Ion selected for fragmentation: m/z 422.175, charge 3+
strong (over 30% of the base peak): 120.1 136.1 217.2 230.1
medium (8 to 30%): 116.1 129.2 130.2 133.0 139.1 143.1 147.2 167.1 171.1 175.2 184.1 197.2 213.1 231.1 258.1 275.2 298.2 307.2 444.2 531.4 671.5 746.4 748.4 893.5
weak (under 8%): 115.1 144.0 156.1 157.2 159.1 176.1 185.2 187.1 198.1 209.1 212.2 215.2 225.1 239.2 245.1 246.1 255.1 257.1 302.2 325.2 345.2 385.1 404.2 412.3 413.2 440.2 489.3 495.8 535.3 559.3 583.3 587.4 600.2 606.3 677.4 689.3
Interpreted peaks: [(120.1, "Imm-F"), (746.4, "y7"), (307.2, "y2"), (129.2, "y1-H2O"), (133.0, "a1"), (275.2, "b2"), (893.5, "y8"), (258.1, "b2-NH3"), (147.2, "y1"), (444.2, "y3"), (531.4, "y4"), (345.2, "y6 2+"), (689.3, "y6"), (495.8, "y9 2+")]
Sequence: C(cam)NPFGGTSHC(cam)K
Est. probability: 99%
Monoisotopic mass: 1263.5125 Da
Intensity explained: 29%
Bond coverage: 8 of 10
Organism: Prymnesium parvum

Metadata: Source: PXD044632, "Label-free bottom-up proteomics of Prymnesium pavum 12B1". Sample from Prymnesium parvum. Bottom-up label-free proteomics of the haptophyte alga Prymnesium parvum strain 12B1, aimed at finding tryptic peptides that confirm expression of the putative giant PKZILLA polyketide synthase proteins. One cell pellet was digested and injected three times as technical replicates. Conditions of this sample: strain: 12B1; material: lyophilized cell pellet; extract: tryptic peptides (urea/SDS lysate). The proteins underwent trypsin digestion. The mass spectrometer used was Orbitrap Fusion, with HCD as the fragmentation method. Fragment tolerance: 0.5 m/z.